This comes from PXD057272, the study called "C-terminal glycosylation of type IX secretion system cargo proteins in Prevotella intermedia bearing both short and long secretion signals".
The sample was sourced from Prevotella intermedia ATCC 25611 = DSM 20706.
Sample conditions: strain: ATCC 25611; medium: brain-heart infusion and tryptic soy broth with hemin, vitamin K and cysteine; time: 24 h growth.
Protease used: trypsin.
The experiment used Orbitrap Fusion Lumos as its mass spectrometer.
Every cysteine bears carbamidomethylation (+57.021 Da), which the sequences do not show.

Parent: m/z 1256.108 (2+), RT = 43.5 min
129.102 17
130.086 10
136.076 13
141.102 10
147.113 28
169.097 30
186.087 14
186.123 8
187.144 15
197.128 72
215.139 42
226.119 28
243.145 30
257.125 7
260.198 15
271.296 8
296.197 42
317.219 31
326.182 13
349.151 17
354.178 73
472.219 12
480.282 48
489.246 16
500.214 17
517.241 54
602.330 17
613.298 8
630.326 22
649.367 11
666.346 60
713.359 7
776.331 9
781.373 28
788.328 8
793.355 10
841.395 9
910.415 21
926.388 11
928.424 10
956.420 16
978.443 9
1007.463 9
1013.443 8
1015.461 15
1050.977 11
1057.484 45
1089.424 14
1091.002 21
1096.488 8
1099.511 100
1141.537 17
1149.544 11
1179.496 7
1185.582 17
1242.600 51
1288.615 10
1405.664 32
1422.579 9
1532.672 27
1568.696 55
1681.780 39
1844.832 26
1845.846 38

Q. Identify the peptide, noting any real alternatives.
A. ITVPAGQYIM(diox)YGKFEDGEYGIK
Probability correct: 90%

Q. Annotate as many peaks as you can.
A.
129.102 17 y1-H2O
130.086 10 y1-NH3
136.076 13 imm. Y
141.102 10 internal-PA-CO
147.113 28 y1
169.097 30 internal-PA
186.087 14 internal-GQ
186.123 8 internal-GK
187.144 15 a2
197.128 72 b2-H2O
215.139 42 b2
226.119 28 internal-PAG
243.145 30 ?
257.125 7 internal-AGQ
260.198 15 y2
271.296 8 ?
296.197 42 b3-H2O
317.219 31 y3
326.182 13 ?
349.151 17 internal-GQY
354.178 73 internal-PAGQ
472.219 12 ?
480.282 48 y4
489.246 16 ?
500.214 17 ?
517.241 54 internal-PAGQY
602.330 17 ?
613.298 8 ?
630.326 22 internal-PAGQYI
649.367 11 b7-H2O
666.346 60 y6
713.359 7 ?
776.331 9 y13-NH3^2
781.373 28 y7
788.328 8 ?
793.355 10 ?
841.395 9 y14^2
910.415 21 y8
926.388 11 ?
928.424 10 ?
956.420 16 ?
978.443 9 y16-NH3^2
1007.463 9 b18-H2O^2
1013.443 8 ?
1015.461 15 y17^2
1050.977 11 y18^2
1057.484 45 y9
1089.424 14 ?
1091.002 21 y19-NH3^2
1096.488 8 ?
1099.511 100 y19^2
1141.537 17 ?
1149.544 11 ?
1179.496 7 ?
1185.582 17 y10
1242.600 51 y11
1288.615 10 ?
1405.664 32 y12
1422.579 9 ?
1532.672 27 ?
1568.696 55 y13
1681.780 39 y14
1844.832 26 y15
1845.846 38 y15 isotope

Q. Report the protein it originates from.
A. Lipocalin-like domain-containing protein (CTI16_01315, A0AAJ3V987), residues 116 to 137 (other genes whose proteins hold it: 8).

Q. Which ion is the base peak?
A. At m/z 1099.511 the ion is y19^2, which denotes the last 19 residues (PAGQYIMYGKFEDGEYGIK), charge 2+.

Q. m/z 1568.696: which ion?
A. The annotation at m/z 1568.696 is y13, which stands for the last 13 residues (MYGKFEDGEYGIK), charge 1+.

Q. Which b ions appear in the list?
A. b2.